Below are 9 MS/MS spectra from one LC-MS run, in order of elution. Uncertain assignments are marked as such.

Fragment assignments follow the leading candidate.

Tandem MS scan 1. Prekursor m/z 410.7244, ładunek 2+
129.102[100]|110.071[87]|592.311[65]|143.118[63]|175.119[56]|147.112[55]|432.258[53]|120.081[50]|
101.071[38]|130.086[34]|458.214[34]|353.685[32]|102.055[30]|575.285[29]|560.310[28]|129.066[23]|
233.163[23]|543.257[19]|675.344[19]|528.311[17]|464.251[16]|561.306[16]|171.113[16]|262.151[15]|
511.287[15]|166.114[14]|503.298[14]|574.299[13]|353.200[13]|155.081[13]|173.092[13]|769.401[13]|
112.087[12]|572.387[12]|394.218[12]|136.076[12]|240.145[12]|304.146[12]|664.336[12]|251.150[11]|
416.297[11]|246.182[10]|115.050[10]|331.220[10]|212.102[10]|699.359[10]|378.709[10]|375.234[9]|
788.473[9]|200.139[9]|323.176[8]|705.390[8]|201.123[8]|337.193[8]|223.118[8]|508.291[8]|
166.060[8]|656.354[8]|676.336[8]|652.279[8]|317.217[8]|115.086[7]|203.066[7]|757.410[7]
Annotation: 147.112 is y1, 246.182 is y2, 317.217 is y3, 464.251 is y4, 592.311 is y5, 705.390 is y6, 353.200 is y6^2, 115.050 is b2, 129.102 is y1-H2O, 130.086 is y1-NH3, 528.311 is y5-CH4SO, 575.285 is y5-NH3, 200.139 is a3, 101.071 is imm Q
First choice: GGIQM(ox)AVK as its M+1 isotope (0.95)

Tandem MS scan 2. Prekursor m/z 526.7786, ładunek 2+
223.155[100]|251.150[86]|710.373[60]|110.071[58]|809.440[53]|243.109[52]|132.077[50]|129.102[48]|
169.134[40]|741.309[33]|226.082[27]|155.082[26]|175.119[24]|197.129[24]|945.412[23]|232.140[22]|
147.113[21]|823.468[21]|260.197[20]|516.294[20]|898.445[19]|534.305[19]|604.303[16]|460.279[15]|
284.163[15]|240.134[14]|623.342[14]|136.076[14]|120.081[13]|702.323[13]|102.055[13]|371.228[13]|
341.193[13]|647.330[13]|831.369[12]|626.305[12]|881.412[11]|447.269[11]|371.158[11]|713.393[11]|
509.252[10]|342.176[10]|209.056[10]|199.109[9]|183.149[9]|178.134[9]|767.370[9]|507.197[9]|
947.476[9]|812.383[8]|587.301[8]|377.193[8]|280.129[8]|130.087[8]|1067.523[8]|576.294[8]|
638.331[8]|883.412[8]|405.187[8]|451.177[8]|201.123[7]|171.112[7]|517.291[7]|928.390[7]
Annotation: 147.113 is y1, 260.197 is y2, 460.279 is y4, 623.342 is y5, 710.373 is y6, 809.440 is y7, 243.109 is b2, 342.176 is b3, 129.102 is y1-H2O, 130.087 is y1-NH3, 371.228 is y3-H2O, 226.082 is b2-NH3, 102.055 is imm E, 136.076 is imm Y
First choice: NQVSYAELK as its M+1 isotope (0.99)

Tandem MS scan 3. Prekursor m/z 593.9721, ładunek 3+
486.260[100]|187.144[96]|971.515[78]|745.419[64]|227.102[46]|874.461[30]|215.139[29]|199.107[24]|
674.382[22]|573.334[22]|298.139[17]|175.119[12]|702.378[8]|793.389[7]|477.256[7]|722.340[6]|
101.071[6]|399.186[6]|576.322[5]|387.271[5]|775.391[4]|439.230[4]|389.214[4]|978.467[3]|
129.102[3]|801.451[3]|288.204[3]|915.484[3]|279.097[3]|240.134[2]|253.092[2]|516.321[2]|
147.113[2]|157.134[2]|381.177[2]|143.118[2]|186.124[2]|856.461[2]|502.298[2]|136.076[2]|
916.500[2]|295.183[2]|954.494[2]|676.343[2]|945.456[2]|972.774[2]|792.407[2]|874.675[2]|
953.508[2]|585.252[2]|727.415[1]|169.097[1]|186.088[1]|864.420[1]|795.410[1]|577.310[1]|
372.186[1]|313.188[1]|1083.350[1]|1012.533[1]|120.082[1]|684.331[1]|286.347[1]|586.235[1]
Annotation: 147.113 is y1, 389.214 is y3, 502.298 is y4, 573.334 is y5, 702.378 is y6, 801.451 is y7, 915.484 is y8, 169.097 is b2, 240.134 is b3, 439.230 is b6, 722.340 is b9, 793.389 is b10, 864.420 is b11, 978.467 is b12, 129.102 is y1-H2O, 372.186 is y3-NH3, 101.071 is imm Q
First choice: APAAGAPADAANVEALNQK as its M+1 isotope (0.90)

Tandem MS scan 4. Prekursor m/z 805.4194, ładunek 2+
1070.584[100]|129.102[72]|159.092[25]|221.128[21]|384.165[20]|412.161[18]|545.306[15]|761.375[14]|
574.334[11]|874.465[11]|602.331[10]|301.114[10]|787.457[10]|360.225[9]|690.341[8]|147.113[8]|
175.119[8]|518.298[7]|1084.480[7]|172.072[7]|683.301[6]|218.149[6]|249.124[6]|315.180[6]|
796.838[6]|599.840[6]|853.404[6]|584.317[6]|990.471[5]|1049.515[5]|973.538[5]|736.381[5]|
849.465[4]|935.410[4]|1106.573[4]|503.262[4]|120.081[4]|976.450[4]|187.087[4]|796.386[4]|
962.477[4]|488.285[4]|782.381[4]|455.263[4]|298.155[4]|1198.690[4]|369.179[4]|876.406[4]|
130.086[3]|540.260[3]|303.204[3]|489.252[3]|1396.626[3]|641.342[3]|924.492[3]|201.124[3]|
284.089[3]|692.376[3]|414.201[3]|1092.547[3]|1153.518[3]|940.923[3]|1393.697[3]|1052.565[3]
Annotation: 147.113 is y1, 218.149 is y2, 518.298 is y6, 690.341 is y8, 761.375 is y9, 874.465 is y10, 973.538 is y11, 1070.584 is y12, 1198.690 is y13, 599.840 is y13^2, 412.161 is b4, 540.260 is b5, 736.381 is b7, 849.465 is b8, 1092.547 is b11, 129.102 is y1-H2O, 130.086 is y1-NH3, 201.124 is y2-NH3, 1052.565 is y12-H2O, 384.165 is a4, 315.180 is WK internal, 159.092 is imm W
First choice: AN(-nh3)GWKPVIAGDTAGAAK (0.70)

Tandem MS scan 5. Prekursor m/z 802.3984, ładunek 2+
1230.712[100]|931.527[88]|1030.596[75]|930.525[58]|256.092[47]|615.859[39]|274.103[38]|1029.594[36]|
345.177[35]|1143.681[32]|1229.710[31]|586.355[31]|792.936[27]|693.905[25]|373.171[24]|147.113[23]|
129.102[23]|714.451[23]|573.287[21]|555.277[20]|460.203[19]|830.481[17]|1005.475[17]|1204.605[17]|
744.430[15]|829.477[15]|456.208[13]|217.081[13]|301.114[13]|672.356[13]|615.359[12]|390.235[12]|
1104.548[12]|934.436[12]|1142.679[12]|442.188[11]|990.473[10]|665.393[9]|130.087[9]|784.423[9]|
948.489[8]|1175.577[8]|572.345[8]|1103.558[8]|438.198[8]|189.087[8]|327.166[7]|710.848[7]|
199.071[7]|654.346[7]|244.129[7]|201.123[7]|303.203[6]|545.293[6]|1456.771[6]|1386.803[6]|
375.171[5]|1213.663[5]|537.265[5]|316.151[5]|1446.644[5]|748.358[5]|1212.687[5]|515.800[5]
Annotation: 147.113 is y1, 990.473 is y9, 1103.558 is y10, 1204.605 is y11, 301.114 is b3, 129.102 is y1-H2O, 130.087 is y1-NH3
First choice: N(deam)GQVTLDGNVESELK (0.70)

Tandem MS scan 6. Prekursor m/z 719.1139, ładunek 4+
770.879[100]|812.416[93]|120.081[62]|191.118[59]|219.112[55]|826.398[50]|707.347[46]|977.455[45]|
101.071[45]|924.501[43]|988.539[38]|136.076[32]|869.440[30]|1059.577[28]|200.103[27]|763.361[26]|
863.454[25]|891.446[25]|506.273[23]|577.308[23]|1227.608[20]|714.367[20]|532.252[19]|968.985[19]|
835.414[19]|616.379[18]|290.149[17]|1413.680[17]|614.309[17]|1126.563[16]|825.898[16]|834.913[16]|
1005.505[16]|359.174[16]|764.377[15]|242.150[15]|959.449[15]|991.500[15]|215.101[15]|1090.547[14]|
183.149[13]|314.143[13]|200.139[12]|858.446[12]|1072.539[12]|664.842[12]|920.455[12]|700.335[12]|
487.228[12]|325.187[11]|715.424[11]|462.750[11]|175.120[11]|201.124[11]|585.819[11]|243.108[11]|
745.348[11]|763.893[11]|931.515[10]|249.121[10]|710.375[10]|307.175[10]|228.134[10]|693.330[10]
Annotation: 693.330 is y5, 863.454 is y7, 920.455 is y8, 991.500 is y9, 664.842 is y12^2, 770.879 is y14^2, 834.913 is y15^2, 891.446 is y16^2, 1005.505 is y18^2, 228.134 is b2, 763.361 is b7, 977.455 is b9, 1090.547 is b10, 825.898 is y15-H2O^2, 826.398 is y15-NH3^2, 745.348 is b7-H2O, 959.449 is b9-H2O, 1072.539 is b10-H2O, 101.071 is a1, 200.139 is a2, 714.367 is precursor-NH3^4, 136.076 is imm Y, 835.414 is y15^2+i
First choice: QVLSDGYVDIIQPDLSHAGGITEC(cam)RK as its M+2 isotope (0.90)

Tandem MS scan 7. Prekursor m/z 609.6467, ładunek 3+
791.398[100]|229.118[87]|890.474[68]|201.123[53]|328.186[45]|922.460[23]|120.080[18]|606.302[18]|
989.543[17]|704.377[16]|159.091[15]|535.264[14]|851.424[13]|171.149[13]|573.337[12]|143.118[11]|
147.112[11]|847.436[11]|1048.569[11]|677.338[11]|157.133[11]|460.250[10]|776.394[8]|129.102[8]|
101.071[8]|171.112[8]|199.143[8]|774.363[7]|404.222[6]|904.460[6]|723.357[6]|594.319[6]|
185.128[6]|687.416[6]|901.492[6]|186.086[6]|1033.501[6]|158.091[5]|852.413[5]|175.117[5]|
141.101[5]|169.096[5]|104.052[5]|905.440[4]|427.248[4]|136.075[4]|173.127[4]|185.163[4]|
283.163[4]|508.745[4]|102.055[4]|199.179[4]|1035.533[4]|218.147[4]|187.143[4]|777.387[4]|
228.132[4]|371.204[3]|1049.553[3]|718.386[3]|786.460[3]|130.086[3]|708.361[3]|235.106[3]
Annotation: 175.117 is y1, 404.222 is y3, 535.264 is y4, 606.302 is y5, 677.338 is y6, 904.460 is y8, 169.096 is b2, 594.319 is b6, 723.357 is b7, 851.424 is b8, 922.460 is b9, 1035.533 is b10, 158.091 is y1-NH3, 774.363 is y7-NH3, 708.361 is y13-NH3^2, 905.440 is b9-NH3, 141.101 is a2, 101.071 is imm Q, 102.055 is imm E, 104.052 is imm M
First choice: APPQTVEQAINAAMTQR as its M+1 isotope (0.99)

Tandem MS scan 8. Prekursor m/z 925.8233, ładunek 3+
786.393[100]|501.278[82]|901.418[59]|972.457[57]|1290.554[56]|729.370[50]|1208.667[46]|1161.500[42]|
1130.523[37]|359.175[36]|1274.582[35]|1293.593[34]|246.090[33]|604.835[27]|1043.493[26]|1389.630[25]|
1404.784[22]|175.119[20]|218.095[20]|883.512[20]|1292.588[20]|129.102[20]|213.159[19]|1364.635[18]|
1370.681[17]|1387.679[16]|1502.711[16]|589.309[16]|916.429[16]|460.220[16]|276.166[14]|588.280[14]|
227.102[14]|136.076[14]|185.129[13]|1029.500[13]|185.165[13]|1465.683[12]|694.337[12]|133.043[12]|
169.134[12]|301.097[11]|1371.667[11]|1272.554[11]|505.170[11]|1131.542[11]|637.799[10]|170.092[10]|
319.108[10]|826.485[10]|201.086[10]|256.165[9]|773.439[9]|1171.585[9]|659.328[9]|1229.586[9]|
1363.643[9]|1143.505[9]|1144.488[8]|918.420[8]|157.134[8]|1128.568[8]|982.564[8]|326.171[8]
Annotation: 175.119 is y1, 826.485 is y7, 982.564 is y9, 1208.667 is y11, 604.835 is y11^2, 1404.784 is y13, 1370.681 is b12
First choice: AKPEVGLWM(ox)ENVPVPEVGPNDVLIR as its M+1 isotope (0.70); or SKPEVGLWMENVPVPEVGPNDVLIR as its M+1 isotope (0.15)
More than one peptide fits the precursor and some of the fragments.

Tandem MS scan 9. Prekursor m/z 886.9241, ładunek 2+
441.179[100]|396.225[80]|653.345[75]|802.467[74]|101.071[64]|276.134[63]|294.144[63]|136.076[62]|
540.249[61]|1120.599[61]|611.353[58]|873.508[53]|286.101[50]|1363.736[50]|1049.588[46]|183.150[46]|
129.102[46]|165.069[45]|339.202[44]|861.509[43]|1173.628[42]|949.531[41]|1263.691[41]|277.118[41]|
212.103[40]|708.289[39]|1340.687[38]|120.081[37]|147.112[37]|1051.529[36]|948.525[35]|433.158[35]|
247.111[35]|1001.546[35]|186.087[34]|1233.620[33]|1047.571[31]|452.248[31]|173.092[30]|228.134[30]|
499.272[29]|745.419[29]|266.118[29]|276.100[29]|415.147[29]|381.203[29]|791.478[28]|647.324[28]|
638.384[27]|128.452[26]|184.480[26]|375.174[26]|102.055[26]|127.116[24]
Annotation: 294.144 is y2, 441.179 is y3, 540.249 is y4, 653.345 is y5, 1120.599 is y10, 1340.687 is y12, 433.158 is b4, 1233.620 is b12, 276.134 is y2-H2O, 277.118 is y2-NH3, 745.419 is y7-CH4SO, 286.101 is b3-H2O, 415.147 is b4-H2O, 101.071 is imm Q, 102.055 is imm E, 120.081 is imm F, 136.076 is imm Y
First choice: SDTEYGPLTGVIVM(ox)QF (0.90)
Mass error: -0.1 ppm

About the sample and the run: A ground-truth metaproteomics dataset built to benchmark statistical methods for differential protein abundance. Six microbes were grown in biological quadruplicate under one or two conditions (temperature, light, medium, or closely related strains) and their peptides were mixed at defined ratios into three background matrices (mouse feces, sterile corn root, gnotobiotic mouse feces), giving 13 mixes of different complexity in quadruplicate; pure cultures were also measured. The peptides come from proteins digested with trypsin. MS/MS on Orbitrap Exploris 480, fragmentation by HCD.